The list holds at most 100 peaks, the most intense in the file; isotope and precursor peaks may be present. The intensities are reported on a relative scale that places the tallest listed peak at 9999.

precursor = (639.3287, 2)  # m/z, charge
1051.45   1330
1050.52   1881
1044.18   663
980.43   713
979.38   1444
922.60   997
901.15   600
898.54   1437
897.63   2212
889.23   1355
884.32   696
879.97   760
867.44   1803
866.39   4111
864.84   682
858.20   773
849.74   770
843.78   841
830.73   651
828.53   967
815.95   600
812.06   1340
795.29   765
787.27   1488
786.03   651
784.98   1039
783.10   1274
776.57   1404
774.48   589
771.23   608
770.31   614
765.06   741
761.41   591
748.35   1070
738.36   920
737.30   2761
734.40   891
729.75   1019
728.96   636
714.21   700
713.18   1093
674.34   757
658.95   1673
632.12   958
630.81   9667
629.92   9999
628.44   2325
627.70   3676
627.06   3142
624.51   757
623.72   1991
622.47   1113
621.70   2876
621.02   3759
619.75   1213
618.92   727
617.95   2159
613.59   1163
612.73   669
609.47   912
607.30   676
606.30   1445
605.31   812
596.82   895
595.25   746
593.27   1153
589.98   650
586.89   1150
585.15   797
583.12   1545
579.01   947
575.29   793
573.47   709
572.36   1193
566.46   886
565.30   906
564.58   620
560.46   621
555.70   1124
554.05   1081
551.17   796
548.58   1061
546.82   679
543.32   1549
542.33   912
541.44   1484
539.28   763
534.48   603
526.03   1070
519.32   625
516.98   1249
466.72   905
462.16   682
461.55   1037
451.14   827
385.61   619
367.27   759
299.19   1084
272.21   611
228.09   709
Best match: INALETGQFER (prob. 99%)
Modified residues: none; Elemental formula: C55H88N16O19; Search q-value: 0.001; Organism: Ceratopteris richardii; Precursor neutral mass: 1276.643 Da; Stretches of unproven order: I1-N2, T6-Q8, F9-R11
Ions assigned:
629.92 prec-H2O++
866.39 y7+
737.30 y6+
1050.52 y9+
867.44 y7+ M+1
541.44 b5+
979.38 y8+
1051.45 y9+ M+1
299.19 b3+
526.03 y9++
738.36 y6+ M+1
451.14 y3+
980.43 y8+ M+1
228.09 b2+

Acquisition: The material is from Ceratopteris richardii. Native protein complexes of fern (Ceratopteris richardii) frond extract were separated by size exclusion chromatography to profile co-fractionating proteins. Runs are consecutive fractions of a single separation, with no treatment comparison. Proteolysis was carried out with trypsin. Which instrument? Orbitrap Fusion. Fragment masses are of low resolution, good to about 0.5 m/z.